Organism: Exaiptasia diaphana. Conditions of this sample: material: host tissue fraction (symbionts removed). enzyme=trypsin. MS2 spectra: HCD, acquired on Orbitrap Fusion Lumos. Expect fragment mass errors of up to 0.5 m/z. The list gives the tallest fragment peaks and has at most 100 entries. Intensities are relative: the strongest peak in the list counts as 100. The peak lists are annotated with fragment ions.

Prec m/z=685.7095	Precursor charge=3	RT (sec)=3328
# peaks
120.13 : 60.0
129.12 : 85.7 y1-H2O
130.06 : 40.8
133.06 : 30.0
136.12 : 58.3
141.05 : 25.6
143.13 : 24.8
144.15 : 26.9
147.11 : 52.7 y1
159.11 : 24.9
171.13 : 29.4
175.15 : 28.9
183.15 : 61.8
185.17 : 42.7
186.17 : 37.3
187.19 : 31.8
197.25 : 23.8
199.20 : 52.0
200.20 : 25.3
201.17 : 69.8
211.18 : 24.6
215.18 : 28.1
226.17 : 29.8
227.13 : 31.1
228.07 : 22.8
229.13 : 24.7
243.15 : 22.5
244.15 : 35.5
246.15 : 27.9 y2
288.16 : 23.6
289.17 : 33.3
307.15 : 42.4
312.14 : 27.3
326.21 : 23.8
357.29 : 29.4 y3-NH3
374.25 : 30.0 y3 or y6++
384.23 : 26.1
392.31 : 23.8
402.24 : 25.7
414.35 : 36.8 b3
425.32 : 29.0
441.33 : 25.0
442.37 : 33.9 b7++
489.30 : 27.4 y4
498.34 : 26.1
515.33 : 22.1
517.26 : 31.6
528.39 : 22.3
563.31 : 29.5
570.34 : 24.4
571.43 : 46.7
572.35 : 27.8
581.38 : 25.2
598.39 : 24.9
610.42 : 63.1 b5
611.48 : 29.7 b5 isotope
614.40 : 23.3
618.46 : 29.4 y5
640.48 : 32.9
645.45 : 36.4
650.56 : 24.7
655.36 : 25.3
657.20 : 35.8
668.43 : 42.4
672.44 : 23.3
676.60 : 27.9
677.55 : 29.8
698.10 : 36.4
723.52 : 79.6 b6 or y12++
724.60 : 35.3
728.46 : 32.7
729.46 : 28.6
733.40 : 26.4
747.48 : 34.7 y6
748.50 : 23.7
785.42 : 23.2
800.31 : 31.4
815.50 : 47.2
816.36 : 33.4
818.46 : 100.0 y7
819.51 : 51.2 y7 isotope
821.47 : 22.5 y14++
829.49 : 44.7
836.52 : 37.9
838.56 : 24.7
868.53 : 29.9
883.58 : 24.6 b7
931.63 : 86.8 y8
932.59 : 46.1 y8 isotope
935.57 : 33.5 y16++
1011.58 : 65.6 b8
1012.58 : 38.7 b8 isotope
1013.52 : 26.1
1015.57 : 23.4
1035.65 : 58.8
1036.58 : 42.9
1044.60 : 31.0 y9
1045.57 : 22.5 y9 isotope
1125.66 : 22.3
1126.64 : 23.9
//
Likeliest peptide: (+57.02)-KLDPVIC(+57.02)QIIAEEDKVK (prob. 80%); or K(+57.02)LDPVIC(+57.02)QIIAEEDKVK (prob. 5%); or other (prob. 15%)
These differ only in where the modification sits.
Neutral mass: 2054.107 Da